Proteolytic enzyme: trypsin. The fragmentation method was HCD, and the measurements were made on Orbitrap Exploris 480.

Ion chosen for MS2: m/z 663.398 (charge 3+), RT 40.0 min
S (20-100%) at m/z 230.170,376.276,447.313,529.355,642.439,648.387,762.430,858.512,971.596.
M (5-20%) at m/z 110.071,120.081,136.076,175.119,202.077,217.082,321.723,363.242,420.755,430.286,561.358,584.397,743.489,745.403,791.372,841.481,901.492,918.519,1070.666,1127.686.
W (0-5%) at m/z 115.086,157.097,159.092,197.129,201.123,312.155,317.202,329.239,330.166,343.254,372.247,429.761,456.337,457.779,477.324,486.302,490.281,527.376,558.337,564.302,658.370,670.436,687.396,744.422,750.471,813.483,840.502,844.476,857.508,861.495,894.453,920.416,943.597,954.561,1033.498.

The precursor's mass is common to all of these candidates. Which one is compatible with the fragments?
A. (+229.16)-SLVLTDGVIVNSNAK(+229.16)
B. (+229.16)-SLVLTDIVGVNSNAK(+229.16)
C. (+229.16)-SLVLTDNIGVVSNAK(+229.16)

B fits best.

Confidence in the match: 99%
Fragment ions:
157.097	internal VG
217.082	internal TD
230.170	whole tag
312.155	internal LTD-H2O
317.202	b(1)
330.166	internal LTD
376.276	y(1)
430.286	b(2)
447.313	y(2)
529.355	b(3)
561.358	y(3)
642.439	b(4)
648.387	y(4)
743.489	b(5)
744.422	y(5)-H2O
745.403	y(5)-NH3
762.430	y(5)
840.502	b(6)-H2O
844.476	y(6)-NH3
858.512	b(6)
861.495	y(6)
901.492	y(7)-NH3
918.519	y(7)
943.597	a(7)
971.596	b(7)
1070.666	b(8)
1127.686	b(9)